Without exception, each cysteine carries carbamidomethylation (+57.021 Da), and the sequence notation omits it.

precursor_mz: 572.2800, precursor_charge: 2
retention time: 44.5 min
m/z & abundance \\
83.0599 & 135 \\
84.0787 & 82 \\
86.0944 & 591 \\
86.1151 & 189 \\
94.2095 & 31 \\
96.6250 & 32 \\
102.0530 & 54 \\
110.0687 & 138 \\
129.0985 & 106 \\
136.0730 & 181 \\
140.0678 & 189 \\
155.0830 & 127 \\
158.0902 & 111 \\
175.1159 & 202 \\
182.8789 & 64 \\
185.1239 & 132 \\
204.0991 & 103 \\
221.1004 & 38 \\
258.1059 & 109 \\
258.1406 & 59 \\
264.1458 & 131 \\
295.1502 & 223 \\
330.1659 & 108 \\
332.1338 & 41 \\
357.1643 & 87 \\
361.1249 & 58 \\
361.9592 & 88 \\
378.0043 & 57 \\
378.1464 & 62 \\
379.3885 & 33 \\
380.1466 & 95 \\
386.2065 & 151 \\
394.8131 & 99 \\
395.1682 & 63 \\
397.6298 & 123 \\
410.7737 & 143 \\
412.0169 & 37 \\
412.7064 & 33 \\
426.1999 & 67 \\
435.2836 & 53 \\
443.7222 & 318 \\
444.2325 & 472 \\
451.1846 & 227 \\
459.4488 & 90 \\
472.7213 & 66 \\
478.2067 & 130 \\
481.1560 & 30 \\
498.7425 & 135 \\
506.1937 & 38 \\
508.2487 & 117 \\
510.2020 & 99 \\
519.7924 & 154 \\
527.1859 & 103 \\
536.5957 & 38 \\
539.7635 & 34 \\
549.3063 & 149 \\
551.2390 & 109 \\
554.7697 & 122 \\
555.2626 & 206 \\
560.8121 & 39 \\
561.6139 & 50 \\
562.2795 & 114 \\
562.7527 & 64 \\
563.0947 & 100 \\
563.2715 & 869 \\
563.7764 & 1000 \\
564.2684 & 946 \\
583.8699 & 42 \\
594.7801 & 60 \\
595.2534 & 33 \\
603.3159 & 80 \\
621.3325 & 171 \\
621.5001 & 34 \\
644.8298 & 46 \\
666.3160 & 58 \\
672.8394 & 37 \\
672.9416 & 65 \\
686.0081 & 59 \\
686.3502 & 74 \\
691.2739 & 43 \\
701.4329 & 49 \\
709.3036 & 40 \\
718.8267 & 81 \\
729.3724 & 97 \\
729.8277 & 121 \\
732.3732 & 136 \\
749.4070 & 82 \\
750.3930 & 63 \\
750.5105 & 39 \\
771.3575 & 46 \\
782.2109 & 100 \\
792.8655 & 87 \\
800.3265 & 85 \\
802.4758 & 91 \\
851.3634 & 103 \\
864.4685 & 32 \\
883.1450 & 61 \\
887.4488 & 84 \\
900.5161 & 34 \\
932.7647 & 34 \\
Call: QEHQADFLR
Estimated confidence: secure
Mods: none
Elemental formula: C49H74N16O16
Theoretical neutral mass: 1142.5469 Da
Precursor mass error: -1.2 ppm
Matched intensity: 34%
Specificity: one end was not made by the enzyme
Peaks accounted for:
86.0944 → immonium L/I
102.0530 → immonium E
110.0687 → immonium H
158.0902 → y1-NH3
175.1159 → y1
258.1059 → b2
378.1464 → b3-NH3
395.1682 → b3
443.7222 → y7^2
506.1937 → b4-NH3
508.2487 → y8^2
563.2715 → precursor-H2O^2
563.7764 → precursor-NH3^2
603.3159 → y5-H2O
621.3325 → y5
691.2739 → b6-H2O
709.3036 → b6
732.3732 → y6-NH3
749.4070 → y6

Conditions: The sample derives from Morus alba. Morus alba cell suspension cultures were elicited with methyl-beta-cyclodextrin plus methyl jasmonate to study stilbene biosynthesis. Elicited and control cultures were sampled over a time course, and label-free proteomics was run at 24, 48 and 72 hours alongside RNA-seq used to reannotate the genome. Sample details: material: suspension culture cells; extract: total protein, phenol extraction, tryptic digest. Proteins were cut into peptides with trypsin. MS/MS on 6550 iFunnel Q-TOF LC/MS, fragmentation by CID.